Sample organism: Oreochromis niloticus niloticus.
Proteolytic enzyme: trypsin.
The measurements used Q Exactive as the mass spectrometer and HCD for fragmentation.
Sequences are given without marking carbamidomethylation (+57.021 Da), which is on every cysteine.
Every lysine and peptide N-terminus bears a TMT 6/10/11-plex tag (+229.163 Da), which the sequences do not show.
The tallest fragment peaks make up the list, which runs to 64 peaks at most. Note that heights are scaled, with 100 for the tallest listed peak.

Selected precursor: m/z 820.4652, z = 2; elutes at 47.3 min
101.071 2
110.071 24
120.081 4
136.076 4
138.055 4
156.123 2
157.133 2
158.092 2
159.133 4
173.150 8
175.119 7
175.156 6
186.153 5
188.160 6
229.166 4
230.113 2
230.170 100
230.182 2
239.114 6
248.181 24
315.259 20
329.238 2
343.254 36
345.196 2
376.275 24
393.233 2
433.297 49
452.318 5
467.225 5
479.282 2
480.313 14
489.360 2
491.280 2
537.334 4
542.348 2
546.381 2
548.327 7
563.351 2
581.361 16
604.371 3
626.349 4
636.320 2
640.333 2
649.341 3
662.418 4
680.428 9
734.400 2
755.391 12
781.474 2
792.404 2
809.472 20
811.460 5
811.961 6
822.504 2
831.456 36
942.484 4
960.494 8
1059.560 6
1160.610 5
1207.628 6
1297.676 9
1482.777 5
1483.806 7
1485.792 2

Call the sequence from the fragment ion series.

The precursor ion at m/z 820.4652 carries charge 2+, so its neutral mass is 1638.916 Da.

y series, C-terminal residue first, counted from water plus a proton (19.018):
y1 376.275: +357.257 = K(+229.16)
y2 433.297: +57.022 = G
y3 548.327: +115.030 = D
y4 734.400: +186.073 = W
y5 831.456: +97.056 = P
y6 960.494: +129.038 = E
y7 1059.560: +99.066 = V
y8 1160.610: +101.050 = T
y9 1297.676: +137.066 = H
Last y -> MH+ (whole peptide): 342.25 = L/I with the terminal +229.16

b-ion ladder, read starting at the N-terminus, from a single proton (1.007):
b1 343.254: +342.247 = L/I with the terminal +229.16
b2 480.313: +137.059 = H
b3 581.361: +101.048 = T
b4 680.428: +99.067 = V
b5 809.472: +129.044 = E
b(n) 1207.628: +398.156 = a gap, not read here
Beyond the last b ion, up to the whole peptide (MH+, less water): 414.28 = a gap that fits G + K(+229.16) (order open)

The peptide matched here is IHTVEPWDGK; its mass is calculated as 1638.914 Da. These steps cannot tell L from I.

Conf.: 0.99
Annotation: 110.07 -> Imm-H; 230.17 -> intact tag; 239.11 -> internal HT; 315.26 -> a1; 343.25 -> b1; 376.28 -> y1; 433.30 -> y2; 452.32 -> a2; 467.23 -> internal HTVE; 480.31 -> b2; 548.33 -> y3; 563.35 -> b3-H2O; 581.36 -> b3; 640.33 -> y9-H2O(2+); 649.34 -> y9(2+); 662.42 -> b4-H2O; 680.43 -> b4; 734.40 -> y4; 781.47 -> a5; 809.47 -> b5; 811.46 -> precursor-H2O(2+); 811.96 -> precursor-H2O(2+) isotope; 831.46 -> y5; 942.48 -> y6-H2O; 960.49 -> y6; 1059.56 -> y7; 1160.61 -> y8; 1207.63 -> b8; 1297.68 -> y9